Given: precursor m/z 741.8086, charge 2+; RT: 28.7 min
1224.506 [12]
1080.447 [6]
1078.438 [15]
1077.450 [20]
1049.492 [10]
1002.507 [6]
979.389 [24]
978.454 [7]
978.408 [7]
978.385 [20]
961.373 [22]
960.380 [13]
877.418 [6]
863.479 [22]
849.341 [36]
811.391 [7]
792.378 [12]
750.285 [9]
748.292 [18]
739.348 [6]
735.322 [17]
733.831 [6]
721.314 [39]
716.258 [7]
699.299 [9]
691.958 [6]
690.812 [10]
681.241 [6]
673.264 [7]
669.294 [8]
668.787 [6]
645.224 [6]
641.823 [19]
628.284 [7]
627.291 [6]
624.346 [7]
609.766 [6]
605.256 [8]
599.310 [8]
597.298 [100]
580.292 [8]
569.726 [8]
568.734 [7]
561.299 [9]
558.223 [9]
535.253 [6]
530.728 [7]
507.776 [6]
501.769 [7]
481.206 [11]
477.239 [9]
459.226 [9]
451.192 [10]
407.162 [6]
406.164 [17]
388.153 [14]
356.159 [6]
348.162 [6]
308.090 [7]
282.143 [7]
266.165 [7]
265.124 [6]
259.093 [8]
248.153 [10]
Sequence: EEFVETC(+47.98)PSEHK
Confidence: 90%
Modified residues: trioxidation on C7 | Elemental formula: C61H91N15O26S | Calculated mass: 1481.5980 Da | Share of listed intensity explained: 36% | Cleavages seen: 6 of 11 | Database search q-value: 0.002 | Protein: Microtubule-associated protein 2 (MAP2, P11137) | Position in protein: 1267-1278 | Species: Homo sapiens | Neutral mass: 1481.603 Da | Order not shown by the fragments: P8-K12
Matched peaks:
1224.506 [12] <none>
1080.447 [6] <none>
1078.438 [15] <none>
1077.450 [20] <y9>
1049.492 [10] <none>
1002.507 [6] <none>
979.389 [24] <none>
978.454 [7] <none>
978.408 [7] <none>
978.385 [20] <y8>
961.373 [22] <none>
960.380 [13] <y8-H2O>
877.418 [6] <none>
863.479 [22] <none>
849.341 [36] <y7>
811.391 [7] <none>
792.378 [12] <none>
750.285 [9] <none>
748.292 [18] <y6>
739.348 [6] <none>
735.322 [17] <b6>
733.831 [6] <none>
721.314 [39] <none>
716.258 [7] <none>
699.299 [9] <none>
691.958 [6] <none>
690.812 [10] <none>
681.241 [6] <none>
673.264 [7] <none>
669.294 [8] <none>
668.787 [6] <none>
645.224 [6] <none>
641.823 [19] <none>
628.284 [7] <none>
627.291 [6] <none>
624.346 [7] <none>
609.766 [6] <none>
605.256 [8] <none>
599.310 [8] <none>
597.298 [100] <y5>
580.292 [8] <none>
569.726 [8] <none>
568.734 [7] <none>
561.299 [9] <none>
558.223 [9] <none>
535.253 [6] <none>
530.728 [7] <none>
507.776 [6] <none>
501.769 [7] <none>
481.206 [11] <none>
477.239 [9] <none>
459.226 [9] <none>
451.192 [10] <internal PSEH>
407.162 [6] <none>
406.164 [17] <b3>
388.153 [14] <b3-H2O>
356.159 [6] <none>
348.162 [6] <none>
308.090 [7] <none>
282.143 [7] <none>
266.165 [7] <none>
265.124 [6] <none>
259.093 [8] <b2>
248.153 [10] <none>

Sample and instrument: In terms of species, the sample is from Homo sapiens. Experimental condition: material: cerebral cortex; clinical group: chronic traumatic encephalopathy; extract: sarkosyl-insoluble fraction. Digest: trypsin. The instrument used was timsTOF Pro.